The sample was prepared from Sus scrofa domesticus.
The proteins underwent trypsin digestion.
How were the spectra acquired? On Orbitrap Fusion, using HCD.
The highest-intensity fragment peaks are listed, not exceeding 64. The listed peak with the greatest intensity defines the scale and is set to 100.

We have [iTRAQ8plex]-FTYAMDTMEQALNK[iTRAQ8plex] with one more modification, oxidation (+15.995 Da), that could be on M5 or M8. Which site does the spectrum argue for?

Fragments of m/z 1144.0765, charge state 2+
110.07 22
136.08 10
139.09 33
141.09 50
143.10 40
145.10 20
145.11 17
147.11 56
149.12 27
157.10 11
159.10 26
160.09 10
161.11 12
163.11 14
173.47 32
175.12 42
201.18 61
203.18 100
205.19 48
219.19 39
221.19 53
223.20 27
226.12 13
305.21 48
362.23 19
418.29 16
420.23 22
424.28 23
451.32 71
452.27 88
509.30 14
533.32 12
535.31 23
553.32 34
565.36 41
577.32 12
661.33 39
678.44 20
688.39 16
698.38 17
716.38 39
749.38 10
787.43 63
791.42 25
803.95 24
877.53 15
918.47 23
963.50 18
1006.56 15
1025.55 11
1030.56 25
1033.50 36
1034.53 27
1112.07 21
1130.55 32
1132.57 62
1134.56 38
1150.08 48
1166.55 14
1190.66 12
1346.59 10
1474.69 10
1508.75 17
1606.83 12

Answer: M8 ([iTRAQ8plex]-FTYAMDTM[Oxidation]EQALNK[iTRAQ8plex]). The modification must be on M8, not on M5, to fit b5 at 918.47, b6 at 1033.50 and b7 at 1134.56.

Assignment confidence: 99%
Peaks accounted for:
136.08: imm(Y)
424.28: a1
451.32: y1
452.27: b1
535.31: b2-H2O
553.32: b2
565.36: y2
577.32: y7²⁺
678.44: y3
688.39: a3
698.38: b3-H2O
716.38: b3
787.43: b4
877.53: y5
918.47: b5
1033.50: b6
1134.56: b7
1190.66: y8-CH4SO